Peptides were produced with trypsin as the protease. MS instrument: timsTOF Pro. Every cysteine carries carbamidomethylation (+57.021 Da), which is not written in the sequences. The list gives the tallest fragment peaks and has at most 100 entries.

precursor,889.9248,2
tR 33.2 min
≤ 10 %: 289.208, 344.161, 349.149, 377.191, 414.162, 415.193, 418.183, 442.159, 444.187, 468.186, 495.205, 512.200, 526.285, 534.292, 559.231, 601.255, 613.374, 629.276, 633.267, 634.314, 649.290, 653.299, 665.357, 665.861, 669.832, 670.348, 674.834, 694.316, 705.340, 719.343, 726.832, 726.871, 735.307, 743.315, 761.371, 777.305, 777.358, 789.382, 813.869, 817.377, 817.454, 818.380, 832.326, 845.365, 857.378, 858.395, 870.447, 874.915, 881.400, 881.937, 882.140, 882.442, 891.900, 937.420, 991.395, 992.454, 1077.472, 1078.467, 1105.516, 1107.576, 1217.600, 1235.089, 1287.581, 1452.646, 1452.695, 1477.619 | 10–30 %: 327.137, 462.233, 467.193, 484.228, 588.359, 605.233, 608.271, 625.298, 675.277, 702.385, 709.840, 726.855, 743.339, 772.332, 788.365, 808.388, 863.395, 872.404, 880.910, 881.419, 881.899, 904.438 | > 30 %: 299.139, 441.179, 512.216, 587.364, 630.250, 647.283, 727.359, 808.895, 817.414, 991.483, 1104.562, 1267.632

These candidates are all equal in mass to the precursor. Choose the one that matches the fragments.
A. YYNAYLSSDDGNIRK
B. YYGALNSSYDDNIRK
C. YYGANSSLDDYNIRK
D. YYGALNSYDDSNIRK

Answer: A (YYNAYLSSDDGNIRK). Match counts for b and y ions: 18 for A, 5 for B, 5 for C and 4 for D.

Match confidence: very strong
Assigned peaks:
* 299.139 = a2
* 327.137 = b2
* 349.149 = int. YNA
* 441.179 = b3
* 462.233 = int. NAYL
* 512.216 = b4
* 587.364 = y5
* 634.314 = y11²⁺
* 647.283 = a5
* 669.832 = y12²⁺
* 675.277 = b5
* 702.385 = y6
* 726.855 = y13²⁺
* 788.365 = b6
* 808.388 = y14²⁺
* 817.414 = y7
* 857.378 = b7-H2O
* 880.910 = parent-H2O²⁺
* 881.400 = parent-NH3²⁺
* 881.419 = parent-H2O²⁺ M+1
* 904.438 = y8
* 991.483 = y9
* 1077.472 = b9
* 1078.467 = b9 M+1
* 1104.562 = y10
* 1267.632 = y11
* 1452.695 = y13